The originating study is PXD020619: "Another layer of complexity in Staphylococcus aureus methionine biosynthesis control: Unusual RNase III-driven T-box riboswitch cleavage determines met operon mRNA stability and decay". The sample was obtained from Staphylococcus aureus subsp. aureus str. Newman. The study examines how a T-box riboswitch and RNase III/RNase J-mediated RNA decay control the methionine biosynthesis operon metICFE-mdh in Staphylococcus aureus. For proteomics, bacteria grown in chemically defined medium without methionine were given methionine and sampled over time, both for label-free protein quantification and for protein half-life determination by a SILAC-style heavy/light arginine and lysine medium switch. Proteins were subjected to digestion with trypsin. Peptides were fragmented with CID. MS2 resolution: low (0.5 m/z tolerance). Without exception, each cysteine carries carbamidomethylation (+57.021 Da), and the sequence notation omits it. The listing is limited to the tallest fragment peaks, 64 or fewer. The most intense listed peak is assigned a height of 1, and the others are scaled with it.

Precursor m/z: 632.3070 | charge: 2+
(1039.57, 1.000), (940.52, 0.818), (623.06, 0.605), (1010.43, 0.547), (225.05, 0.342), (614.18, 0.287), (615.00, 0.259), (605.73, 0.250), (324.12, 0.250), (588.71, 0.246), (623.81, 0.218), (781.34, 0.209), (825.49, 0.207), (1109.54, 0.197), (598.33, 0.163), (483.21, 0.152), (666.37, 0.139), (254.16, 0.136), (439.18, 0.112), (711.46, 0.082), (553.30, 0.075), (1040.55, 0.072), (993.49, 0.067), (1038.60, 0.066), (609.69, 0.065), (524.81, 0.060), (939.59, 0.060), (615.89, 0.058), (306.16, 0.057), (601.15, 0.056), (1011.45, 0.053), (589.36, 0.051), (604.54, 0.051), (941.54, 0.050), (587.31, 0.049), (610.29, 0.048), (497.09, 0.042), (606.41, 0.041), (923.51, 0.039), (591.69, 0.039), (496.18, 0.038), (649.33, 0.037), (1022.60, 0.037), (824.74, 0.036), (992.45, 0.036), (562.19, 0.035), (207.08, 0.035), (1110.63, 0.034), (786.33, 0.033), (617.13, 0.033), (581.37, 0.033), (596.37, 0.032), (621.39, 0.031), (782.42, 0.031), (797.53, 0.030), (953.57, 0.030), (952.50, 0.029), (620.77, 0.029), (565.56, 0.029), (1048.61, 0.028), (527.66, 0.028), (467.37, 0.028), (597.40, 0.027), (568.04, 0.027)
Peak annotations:
y(2) +VK(+8) 254.16
y(4) +ND 483.21
y(5) +D 598.33
y(6) +I 711.46
y(7) +N 825.49
y(8) +D 940.52
y(9) +V 1039.57
y(10)^2+ +H 588.71
b(2) +SH 225.05
b(3) +V 324.12
b(4) +D 439.18
b(5) +N 553.30
b(6) +I 666.37
b(7) +D 781.34
b(9) +ND 1010.43
b(10) +V 1109.54
y(5)-17 581.37
y(8)-17 923.51
y(9)-17 1022.60
b(2)-18 207.08
b(3)-18 306.16
b(6)-17 649.33
b(9)-18 992.45
b(9)-17 993.49
prec-18^2+ 623.06
b(7) 13C 782.42
y(8) 13C 941.54
b(9) 13C 1011.45
y(9) 13C 1040.55
b(10) 13C 1110.63
Suggested sequence: SHVDNIDNDVK(+8)
ID confidence: 0.99
Also possible: -
Elemental formula: C45[13C]6H82N14[15N]2O21; Precursor mass error: +1.0 ppm; Explained intensity: 73%; Bonds covered: 9 of 10; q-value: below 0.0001; Species: Staphylococcus aureus; Precursor neutral mass: 1262.599 Da; Residues the ladder does not order: N8-D9